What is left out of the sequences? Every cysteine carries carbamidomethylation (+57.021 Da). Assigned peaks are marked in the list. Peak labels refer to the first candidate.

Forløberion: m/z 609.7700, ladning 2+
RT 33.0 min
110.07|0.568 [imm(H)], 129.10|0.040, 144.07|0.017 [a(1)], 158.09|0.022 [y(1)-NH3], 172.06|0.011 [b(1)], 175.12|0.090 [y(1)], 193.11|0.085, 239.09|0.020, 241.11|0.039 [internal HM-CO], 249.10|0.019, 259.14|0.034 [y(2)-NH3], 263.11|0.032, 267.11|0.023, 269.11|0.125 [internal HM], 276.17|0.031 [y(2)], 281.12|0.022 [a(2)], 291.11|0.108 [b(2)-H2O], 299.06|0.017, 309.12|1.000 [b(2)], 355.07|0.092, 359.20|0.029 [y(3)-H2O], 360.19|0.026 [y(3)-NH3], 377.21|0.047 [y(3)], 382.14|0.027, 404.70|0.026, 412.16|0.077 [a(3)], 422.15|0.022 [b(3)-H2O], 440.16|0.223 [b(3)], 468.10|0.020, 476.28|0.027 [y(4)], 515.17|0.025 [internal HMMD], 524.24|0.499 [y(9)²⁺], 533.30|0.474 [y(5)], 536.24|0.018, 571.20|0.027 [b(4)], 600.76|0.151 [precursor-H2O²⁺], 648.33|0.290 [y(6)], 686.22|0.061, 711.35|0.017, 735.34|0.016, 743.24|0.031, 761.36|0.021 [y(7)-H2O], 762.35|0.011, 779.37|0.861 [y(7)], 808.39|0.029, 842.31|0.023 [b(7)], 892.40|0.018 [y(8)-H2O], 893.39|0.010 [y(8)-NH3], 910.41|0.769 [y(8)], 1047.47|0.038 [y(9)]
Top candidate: [Acetyl]-EHMMDGVTTR
Reliability: 90%
Molecular formula: C48H79N15O18S2
Theoretical neutral mass: 1217.5169 Da
Share of listed intensity explained: 91%
Source protein: Protein kinase C alpha type (PRKCA, P17252)
Precursor neutral mass: 1217.525 Da
Stretches of unproven order: none

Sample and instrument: Material from Homo sapiens was analysed. Peptides were generated by digestion with trypsin. Fragmentation type: HCD.